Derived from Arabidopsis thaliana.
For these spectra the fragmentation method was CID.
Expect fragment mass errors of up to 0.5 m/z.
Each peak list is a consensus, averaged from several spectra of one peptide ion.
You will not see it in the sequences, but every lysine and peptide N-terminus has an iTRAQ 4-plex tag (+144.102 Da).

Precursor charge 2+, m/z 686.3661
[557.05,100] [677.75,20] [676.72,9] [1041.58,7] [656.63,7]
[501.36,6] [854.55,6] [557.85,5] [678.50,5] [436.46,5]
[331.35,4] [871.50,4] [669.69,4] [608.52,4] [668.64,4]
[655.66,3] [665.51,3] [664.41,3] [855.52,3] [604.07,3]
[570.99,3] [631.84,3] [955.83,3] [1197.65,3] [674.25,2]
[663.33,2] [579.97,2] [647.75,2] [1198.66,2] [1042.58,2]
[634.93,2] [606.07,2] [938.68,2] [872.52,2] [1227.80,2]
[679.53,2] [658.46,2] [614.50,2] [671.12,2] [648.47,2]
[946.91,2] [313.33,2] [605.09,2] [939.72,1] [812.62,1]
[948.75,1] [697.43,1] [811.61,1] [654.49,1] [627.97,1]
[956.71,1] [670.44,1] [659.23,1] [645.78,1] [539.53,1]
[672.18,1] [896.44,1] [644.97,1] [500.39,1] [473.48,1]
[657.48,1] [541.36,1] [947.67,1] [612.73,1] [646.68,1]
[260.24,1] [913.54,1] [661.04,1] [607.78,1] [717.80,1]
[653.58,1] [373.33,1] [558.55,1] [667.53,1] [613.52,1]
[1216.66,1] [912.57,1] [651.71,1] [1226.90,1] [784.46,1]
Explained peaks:
y2: 331.35
y6: 871.50
y6²⁺: 436.46
y8²⁺: 557.05
b3: 501.36
b7: 1041.58
b8: 1197.65
y6-NH3: 854.55
prec-H2O²⁺: 677.75
y6-NH3 isotope: 855.52
y6 isotope: 872.52
b7 isotope: 1042.58
b8 isotope: 1198.66
Likeliest peptide: DIQPWQERR
ID confidence: 0.99
Calculated monoisotopic mass: 1370.7177 Da
Intensity explained: 56%
Cleavages seen: 4 of 8
From protein: Photosystem II CP43 reaction center protein (psbC, P56778)
Protein's organism: Arabidopsis thaliana
Order not fixed by the main ion series: I2-Q3, P4-E7